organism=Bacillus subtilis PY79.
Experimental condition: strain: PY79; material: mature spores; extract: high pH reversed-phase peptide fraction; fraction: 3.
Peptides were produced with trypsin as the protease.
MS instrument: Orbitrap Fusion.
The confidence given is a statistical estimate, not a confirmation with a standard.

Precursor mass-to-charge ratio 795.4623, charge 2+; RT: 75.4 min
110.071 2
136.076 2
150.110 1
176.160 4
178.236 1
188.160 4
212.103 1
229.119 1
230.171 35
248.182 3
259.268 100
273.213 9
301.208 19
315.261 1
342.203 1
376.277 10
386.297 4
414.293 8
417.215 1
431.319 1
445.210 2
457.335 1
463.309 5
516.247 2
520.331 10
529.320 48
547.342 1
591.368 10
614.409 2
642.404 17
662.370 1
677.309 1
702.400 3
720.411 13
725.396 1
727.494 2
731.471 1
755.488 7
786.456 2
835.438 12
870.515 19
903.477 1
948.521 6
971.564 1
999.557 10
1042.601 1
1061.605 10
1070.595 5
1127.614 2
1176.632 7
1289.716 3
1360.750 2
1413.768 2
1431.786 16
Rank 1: [TMT6plex]-AIDLIDEAGSK[TMT6plex] - more likely than not, 75%; alternatively [TMT6plex]-AIDLLDEAGSK[TMT6plex] - less likely, 25%
The I/L forms fit the peaks equally well.
Ion assignments, assuming the first: 229.119 is int. ID, 230.171 is whole tag, 273.213 is a1, 301.208 is b1, 342.203 is int. IDL, 376.277 is y1, 386.297 is a2, 414.293 is b2, 463.309 is y2, 520.331 is y3, 529.320 is b3, 591.368 is y4, 614.409 is a4, 642.404 is b4, 702.400 is y5-H2O, 720.411 is y5, 727.494 is a5, 755.488 is b5, 786.456 is precursor-H2O++, 835.438 is y6, 870.515 is b6, 948.521 is y7, 971.564 is a7, 999.557 is b7, 1042.601 is a8, 1061.605 is y8, 1070.595 is b8, 1127.614 is b9, 1176.632 is y9, 1289.716 is y10